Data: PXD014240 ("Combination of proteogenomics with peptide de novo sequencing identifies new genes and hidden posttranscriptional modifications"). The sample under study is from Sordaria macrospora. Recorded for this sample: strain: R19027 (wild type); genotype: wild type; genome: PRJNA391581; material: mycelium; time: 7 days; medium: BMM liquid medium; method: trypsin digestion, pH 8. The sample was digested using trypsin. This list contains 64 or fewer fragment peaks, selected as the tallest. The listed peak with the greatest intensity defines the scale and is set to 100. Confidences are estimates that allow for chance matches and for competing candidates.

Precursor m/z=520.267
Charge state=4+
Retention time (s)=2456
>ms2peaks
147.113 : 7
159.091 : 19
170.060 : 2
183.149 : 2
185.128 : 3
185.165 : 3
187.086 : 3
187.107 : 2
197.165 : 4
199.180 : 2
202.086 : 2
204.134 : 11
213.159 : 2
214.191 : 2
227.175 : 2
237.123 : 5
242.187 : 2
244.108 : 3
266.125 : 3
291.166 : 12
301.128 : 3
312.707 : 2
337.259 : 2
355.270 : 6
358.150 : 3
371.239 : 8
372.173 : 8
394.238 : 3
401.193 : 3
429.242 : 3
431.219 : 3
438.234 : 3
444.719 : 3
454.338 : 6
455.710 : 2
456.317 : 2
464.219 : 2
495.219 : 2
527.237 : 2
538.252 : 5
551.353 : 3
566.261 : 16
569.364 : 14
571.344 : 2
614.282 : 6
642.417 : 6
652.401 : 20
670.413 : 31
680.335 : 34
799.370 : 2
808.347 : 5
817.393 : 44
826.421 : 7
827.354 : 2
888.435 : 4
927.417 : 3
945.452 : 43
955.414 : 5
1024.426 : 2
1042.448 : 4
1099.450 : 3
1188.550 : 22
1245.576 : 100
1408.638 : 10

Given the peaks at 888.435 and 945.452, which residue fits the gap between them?
Subtraction gives 57.017, which matches the residue mass of glycine (G) (57.021).

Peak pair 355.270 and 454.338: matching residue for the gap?
The observed gap, 99.068, agrees with the residue mass of valine (V), 99.068.

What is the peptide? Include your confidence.
KIIVDTYGGWGAHGGGAFSGK
Posterior probability: 0.99

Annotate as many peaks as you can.
147.113 y1, 159.091 immonium W, 185.165 int. IV-CO, 187.107 y2-NH3, 199.180 int. II-CO, 204.134 y2, 213.159 int. IV, 214.191 a2, 227.175 int. II, 242.187 b2, 244.108 int. GW, 266.125 int. GAH, 291.166 y3, 301.128 int. GGW, 337.259 b3-H2O, 355.270 b3, 358.150 int. GGWG, 438.234 y4, 444.719 y10++, 454.338 b4, 551.353 b5-H2O, 569.364 b5, 614.282 y14-H2O++, 642.417 a6, 652.401 b6-H2O, 670.413 b6, 680.335 y8, 817.393 y9, 888.435 y10, 945.452 y11, 1188.550 y13, 1245.576 y14, 1408.638 y15

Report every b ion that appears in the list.
b2, b3, b4, b5 and b6.

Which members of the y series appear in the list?
y1, y2, y3, y4, y8, y9, y10, y11, y13, y14 and y15.